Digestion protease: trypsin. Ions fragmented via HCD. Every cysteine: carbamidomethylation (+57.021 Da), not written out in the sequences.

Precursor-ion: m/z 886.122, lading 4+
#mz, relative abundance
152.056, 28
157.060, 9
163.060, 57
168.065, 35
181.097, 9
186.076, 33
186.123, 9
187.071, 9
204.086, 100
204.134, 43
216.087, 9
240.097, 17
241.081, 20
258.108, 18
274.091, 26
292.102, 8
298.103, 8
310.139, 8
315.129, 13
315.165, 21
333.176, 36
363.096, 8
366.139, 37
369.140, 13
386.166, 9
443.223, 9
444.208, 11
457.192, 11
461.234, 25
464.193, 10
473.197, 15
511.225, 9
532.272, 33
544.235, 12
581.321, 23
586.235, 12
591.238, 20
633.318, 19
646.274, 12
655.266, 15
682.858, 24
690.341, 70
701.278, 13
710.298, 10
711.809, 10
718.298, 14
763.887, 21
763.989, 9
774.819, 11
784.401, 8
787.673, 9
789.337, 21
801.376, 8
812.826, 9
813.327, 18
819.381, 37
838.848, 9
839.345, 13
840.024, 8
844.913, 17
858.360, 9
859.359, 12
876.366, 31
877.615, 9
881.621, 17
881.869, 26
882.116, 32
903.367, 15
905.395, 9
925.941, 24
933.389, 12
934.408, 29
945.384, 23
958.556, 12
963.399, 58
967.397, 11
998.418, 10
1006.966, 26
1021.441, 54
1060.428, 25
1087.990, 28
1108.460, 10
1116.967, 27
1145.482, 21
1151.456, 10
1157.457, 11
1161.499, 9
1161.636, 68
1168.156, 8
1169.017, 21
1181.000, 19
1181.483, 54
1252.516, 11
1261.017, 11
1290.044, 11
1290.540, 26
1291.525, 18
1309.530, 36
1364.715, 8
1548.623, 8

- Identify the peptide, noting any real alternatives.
  KEGGGDSSASSPTEEEQEQGEIGACSDEGTAQEGK
Match probability: 0.99
Could also be: nothing close

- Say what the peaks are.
  186.123 y2-H2O | 187.071 int(EG) | 204.134 y2 | 240.097 int(EQ-H2O) | 258.108 int(EQ) | 315.129 int(EQG) | 315.165 b3 | 333.176 y3 | 363.096 int(CSD) | 386.166 b9-H2O++ | 443.223 y4-H2O | 444.208 y4-NH3 | 457.192 int(PTEE) | 461.234 y4 | 473.197 b11-H2O++ | 511.225 y10++ | 532.272 y5 | 544.235 b6 | 586.235 int(PTEEE) | 591.238 y11++ | 633.318 y6 | 655.266 y13++ | 690.341 y7 | 701.278 b8-NH3 | 710.298 b15++ | 711.809 y14++ | 718.298 b8 | 774.819 b16++ | 789.337 b9 | 801.376 y8-H2O | 819.381 y8 | 838.848 b17++ | 839.345 b17++ isotope | 858.360 b10-H2O | 876.366 b10 | 881.621 p-H2O++++ | 881.869 p-NH3++++ | 882.116 p-NH3++++ isotope | 903.367 b18++ | 933.389 y18++ | 934.408 y9 | 945.384 b11-H2O | 963.399 b11 | 967.397 b19++ | 1021.441 y10 | 1060.428 b21++ | 1108.460 b22-NH3++ | 1116.967 b22++ | 1145.482 b23++ | 1161.499 b13 | 1181.000 b24++ | 1181.483 y11 | 1252.516 y12 | 1261.017 b25++ | 1290.044 y24++ | 1290.540 b14 | 1291.525 y13-H2O | 1309.530 y13 | 1548.623 b16

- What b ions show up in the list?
  b3, b6, b8, b9, b10, b11, b13, b14, b15, b16, b17, b18, b19, b21, b22, b23, b24 and b25.

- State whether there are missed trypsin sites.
  Yes, 1: after K1.